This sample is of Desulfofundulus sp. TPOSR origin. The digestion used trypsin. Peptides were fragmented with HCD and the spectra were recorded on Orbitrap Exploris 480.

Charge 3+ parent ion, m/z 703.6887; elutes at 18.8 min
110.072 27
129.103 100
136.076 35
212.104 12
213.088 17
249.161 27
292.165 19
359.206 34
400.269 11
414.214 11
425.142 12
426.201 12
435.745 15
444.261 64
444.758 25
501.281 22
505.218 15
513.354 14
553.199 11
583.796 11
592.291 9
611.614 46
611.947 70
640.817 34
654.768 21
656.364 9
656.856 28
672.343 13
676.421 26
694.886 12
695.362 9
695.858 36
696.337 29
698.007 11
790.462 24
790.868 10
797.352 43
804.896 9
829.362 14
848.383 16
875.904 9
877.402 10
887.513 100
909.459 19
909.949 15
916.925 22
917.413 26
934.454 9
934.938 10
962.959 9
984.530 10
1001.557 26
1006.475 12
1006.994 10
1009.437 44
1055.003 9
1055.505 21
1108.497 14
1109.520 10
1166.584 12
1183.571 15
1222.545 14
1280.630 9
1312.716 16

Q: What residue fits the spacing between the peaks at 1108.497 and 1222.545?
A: The peaks are 114.048 apart, matching asparagine (N) with residue mass 114.043.

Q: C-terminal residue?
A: K (lysine).

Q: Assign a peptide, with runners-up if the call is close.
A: YKGMTTDPDVNPNYIRPK [99%]

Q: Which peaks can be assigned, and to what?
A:
129.103: y1-H2O
136.076: Imm-Y
212.104: int NP
213.088: int DP
292.165: b2
400.269: y3
426.201: int PDVN
435.745: y7-NH3 2+
444.261: y7 2+
501.281: y8 2+
505.218: b9 2+
513.354: y4
656.856: y11 2+
676.421: y5
698.007: precursor-NH3 3+
790.462: y6
797.352: b7
887.513: y7
909.459: y16 2+
984.530: y8-NH3
1001.557: y8
1009.437: b9
1108.497: b10
1222.545: b11
1312.716: y11